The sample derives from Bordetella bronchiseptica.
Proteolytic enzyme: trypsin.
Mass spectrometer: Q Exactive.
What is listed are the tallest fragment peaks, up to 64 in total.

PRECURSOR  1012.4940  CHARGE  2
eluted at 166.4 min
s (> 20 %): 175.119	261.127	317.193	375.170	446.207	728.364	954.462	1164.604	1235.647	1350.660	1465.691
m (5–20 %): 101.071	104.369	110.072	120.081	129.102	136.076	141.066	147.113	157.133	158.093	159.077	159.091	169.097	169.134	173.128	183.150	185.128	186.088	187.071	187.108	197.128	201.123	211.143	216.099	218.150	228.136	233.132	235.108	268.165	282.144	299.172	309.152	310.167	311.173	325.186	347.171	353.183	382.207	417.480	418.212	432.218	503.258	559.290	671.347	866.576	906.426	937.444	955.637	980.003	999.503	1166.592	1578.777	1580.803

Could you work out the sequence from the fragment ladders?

The neutral mass calculated from the precursor m/z 1012.4940 and charge 2+ is 2022.973 Da.

y ions, from the C-terminus, starting at water plus a proton (19.018):
y1 175.119: +156.101 = R
y3 317.193: +142.074 = maybe A + A
y4 432.218: +115.025 = D
y5 503.258: +71.040 = A
y7 671.347: +168.089 = a gap that may be A + P (this step gives no order)
y8 728.364: +57.017 = G
y10 954.462: +226.098 = a gap that may be E + P (this step gives no order)
y12 1164.604: +210.142 = a gap that may be L/I + P (this step gives no order)
y13 1235.647: +71.043 = A
y14 1350.660: +115.013 = D
y15 1465.691: +115.031 = D
y16 1578.777: +113.086 = L/I
Last y -> MH+ (whole peptide): 445.20 = a stretch that the mass alone does not identify

Start at 1.007 (a proton) and follow the b series from the N-terminus:
b2 261.127: +260.120 = a gap that may be L/I + M(+15.99), or P + Y (this step gives no order)
b3 375.170: +114.043 = N
b4 446.207: +71.037 = A
b5 559.290: +113.083 = L/I

These steps get as far as [260.120]NALDDA[210.142][226.098]G[168.089]AD[142.074]R, leaving the gaps open. L is written for L/I.

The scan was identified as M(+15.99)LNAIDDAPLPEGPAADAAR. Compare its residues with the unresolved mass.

M(+15.99)L accounts for the 260.120 gap (calc. 260.119).
PL accounts for the 210.142 gap (calc. 210.137).
PE accounts for the 226.098 gap (calc. 226.095).
PA accounts for the 168.089 gap (calc. 168.090).
AA accounts for the 142.074 gap (calc. 142.074).
Peptide mass: 2022.968 Da (calculated).

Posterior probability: 0.99
What each peak is: 157.133 = internal AI-CO; 158.093 = y1-NH3; 159.077 = internal DA-CO; 169.097 = internal AP; 175.119 = y1; 183.150 = internal PL-CO; 185.128 = internal AI; 186.088 = internal NA; 187.071 = internal DA; 197.128 = b2-CH4SO; 211.143 = internal PL; 228.136 = internal LN; 233.132 = a2; 261.127 = b2; 299.172 = internal LNA; 311.173 = b3-CH4SO; 317.193 = y3; 347.171 = a3; 375.170 = b3; 382.207 = b4-CH4SO; 418.212 = a4; 432.218 = y4; 446.207 = b4; 503.258 = y5; 559.290 = b5; 671.347 = y7; 728.364 = y8; 937.444 = y10-NH3; 954.462 = y10; 1164.604 = y12; 1235.647 = y13; 1350.660 = y14; 1465.691 = y15; 1578.777 = y16